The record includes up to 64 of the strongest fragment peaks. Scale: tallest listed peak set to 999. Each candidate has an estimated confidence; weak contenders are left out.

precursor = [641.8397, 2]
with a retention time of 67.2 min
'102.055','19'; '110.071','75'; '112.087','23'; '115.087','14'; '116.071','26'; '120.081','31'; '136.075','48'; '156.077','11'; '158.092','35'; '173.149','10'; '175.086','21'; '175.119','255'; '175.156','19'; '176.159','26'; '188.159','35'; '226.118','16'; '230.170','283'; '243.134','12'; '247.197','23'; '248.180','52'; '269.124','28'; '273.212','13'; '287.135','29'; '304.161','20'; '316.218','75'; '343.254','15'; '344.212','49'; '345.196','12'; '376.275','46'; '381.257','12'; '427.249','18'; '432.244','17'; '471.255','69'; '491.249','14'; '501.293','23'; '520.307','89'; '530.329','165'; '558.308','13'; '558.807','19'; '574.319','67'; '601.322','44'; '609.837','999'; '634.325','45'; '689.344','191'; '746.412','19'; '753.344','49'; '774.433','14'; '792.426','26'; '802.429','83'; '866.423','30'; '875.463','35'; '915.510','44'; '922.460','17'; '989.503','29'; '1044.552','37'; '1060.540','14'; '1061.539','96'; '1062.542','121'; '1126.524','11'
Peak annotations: 175.12 [y1 +R]; 304.16 [y2 +E]; 530.33 [y4 +LI]; 792.43 [y6 +FD]; 344.21 [b1 +[+229.1629]-N]; 491.25 [b2 +M[+15.9949]]; 753.34 [b4 +FD]; 866.42 [b5 +L]; 158.09 [y1-NH3]; 287.14 [y2-NH3]; 875.46 [y7-CH4SO]; 427.25 [b2-CH4SO]; 574.32 [b3-CH4SO]; 689.34 [b4-CH4SO]; 802.43 [b5-CH4SO]; 915.51 [b6-CH4SO]; 1044.55 [b7-CH4SO]; 316.22 [a1]; 609.84 [prec-CH4SO++]; 102.06 [Imm-E]; 112.09 [Imm-R-NH3]; 120.08 [Imm-F]; 230.17 [cleaved tag]
Leading candidate: [+229.1629]-NM[+15.9949]FDLIER
Match confidence: 99%
Modifications: a TMT 6/10/11-plex tag on the N-terminus and oxidation on M2; Molecular formula: C53[13C]4H92N13[15N]O17S; Theoretical neutral mass: 1281.6590 Da; Precursor error: +4.5 ppm; Bonds covered: 6 of 7; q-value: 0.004; Species: Plasmodium falciparum; Precursor neutral mass: 1281.665 Da; Residues the ladder does not order: F3-D4

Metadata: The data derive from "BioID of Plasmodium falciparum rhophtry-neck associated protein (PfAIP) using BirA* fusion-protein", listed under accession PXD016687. Species sampled: Plasmodium falciparum. The study characterises the rhoptry protein ARO and its interacting protein AIP in Plasmodium falciparum and their role in red blood cell invasion. Proximity biotinylation (DiQ-BioID) was used: parasites expressing PfAIP-2xFKBP-GFP and a mCherry-FRB-BirA* ligase were split into rapalog-treated and untreated cultures, biotinylated proteins were enriched and compared by TMT labelling. Recorded for this sample: material: schizont-infected erythrocytes; genotype: PfAIP-2xFKBP-GFP with mCherry-FRB-BirA* ligase; extract: streptavidin enrichment of biotinylated proteins; method: TMT labelling, nanoLC-MS/MS Q Exactive Plus, positive DDA; mixed samples: rapalog-treated and untreated. Proteolysis: trypsin.